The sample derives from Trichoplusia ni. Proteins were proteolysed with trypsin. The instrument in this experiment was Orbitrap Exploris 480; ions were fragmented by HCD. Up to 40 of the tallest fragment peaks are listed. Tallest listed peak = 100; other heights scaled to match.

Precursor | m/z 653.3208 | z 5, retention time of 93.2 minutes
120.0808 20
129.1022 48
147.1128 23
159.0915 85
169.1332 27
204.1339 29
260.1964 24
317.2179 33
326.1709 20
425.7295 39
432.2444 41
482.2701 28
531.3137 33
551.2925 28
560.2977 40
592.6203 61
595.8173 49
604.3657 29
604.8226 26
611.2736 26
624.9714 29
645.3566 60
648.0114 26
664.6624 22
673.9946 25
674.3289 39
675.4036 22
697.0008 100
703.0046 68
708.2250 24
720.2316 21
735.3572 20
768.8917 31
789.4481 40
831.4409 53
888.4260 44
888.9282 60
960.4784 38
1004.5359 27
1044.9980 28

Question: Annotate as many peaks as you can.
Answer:
- 147.1128: y1
- 204.1339: y2
- 317.2179: y3
- 432.2444: y4
- 531.3137: y5
- 645.3566: y6
- 831.4409: y7
- 960.4784: y8
- 611.2736: b5
- 888.4260: b15++
- 592.6203: b15+++
- 624.9714: b16+++
- 673.9946: b17+++
- 703.0046: b18+++
- 735.3572: b19+++
- 129.1022: y1-H2O
- 1044.9980: b18-H2O++
- 326.1709: internal PVE
- 120.0808: Imm-F
- 159.0915: Imm-W
- 674.3289: b17+++ M+1
- 888.9282: b15++ M+1

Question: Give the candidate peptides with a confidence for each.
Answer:
#1 HKETDPFEVVHRGQDPFSPVEWNVDLGK (prob. 90%)

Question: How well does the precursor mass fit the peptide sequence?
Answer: The error is -5.1 ppm relative to the theoretical m/z of 653.3241.

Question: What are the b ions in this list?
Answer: b5, b15, b16, b17, b18 and b19.